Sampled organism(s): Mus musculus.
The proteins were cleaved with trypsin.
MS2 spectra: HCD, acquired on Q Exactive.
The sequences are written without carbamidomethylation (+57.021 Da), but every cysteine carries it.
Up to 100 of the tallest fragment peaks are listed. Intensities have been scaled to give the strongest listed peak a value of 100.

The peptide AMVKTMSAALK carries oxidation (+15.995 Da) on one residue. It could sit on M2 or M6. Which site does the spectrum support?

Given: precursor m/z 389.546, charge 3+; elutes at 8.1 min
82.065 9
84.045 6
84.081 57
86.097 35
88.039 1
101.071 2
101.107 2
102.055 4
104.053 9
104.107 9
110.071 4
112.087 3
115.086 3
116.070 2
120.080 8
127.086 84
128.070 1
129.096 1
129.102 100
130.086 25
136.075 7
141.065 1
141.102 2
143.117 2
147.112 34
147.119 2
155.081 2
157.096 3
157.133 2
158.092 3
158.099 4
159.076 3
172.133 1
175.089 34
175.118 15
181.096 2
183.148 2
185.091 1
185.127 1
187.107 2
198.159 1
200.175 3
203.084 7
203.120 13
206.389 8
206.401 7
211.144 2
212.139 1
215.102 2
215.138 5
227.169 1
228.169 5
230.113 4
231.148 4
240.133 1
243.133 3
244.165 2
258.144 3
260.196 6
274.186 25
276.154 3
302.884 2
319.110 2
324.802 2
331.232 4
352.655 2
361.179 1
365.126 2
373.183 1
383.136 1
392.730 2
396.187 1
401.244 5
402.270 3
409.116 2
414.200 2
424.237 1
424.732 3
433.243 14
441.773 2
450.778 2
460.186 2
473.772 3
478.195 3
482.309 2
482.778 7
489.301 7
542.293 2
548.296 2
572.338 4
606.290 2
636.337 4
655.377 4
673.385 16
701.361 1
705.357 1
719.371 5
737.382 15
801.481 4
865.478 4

So it is M6: AMVKTM(ox)SAALK. Looking at b(2) at 203.084, y(8)²⁺ at 433.243 and y(7) at 737.382, the match is with M6, not with M2.

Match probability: 99%
Peak labels: 147.112 y(1), 260.196 y(2), 331.232 y(3), 402.270 y(4), 489.301 y(5), 636.337 y(6), 737.382 y(7), 865.478 y(8), 433.243 y(8)²⁺, 482.778 y(9)²⁺, 548.296 y(10)²⁺, 203.084 b(2), 129.102 y(1)-H2O, 130.086 y(1)-NH3, 572.338 y(6)-CH4SO, 673.385 y(7)-CH4SO, 719.371 y(7)-H2O, 801.481 y(8)-CH4SO, 401.244 y(8)-CH4SO²⁺, 424.237 y(8)-H2O²⁺, 424.732 y(8)-NH3²⁺, 450.778 y(9)-CH4SO²⁺, 473.772 y(9)-H2O²⁺, 701.361 b(7)-CH4SO, 175.089 a(2), 230.113 internal-SAA, 84.081 Imm-K-NH3, 86.097 Imm-L/I, 101.107 Imm-K, 104.053 Imm-M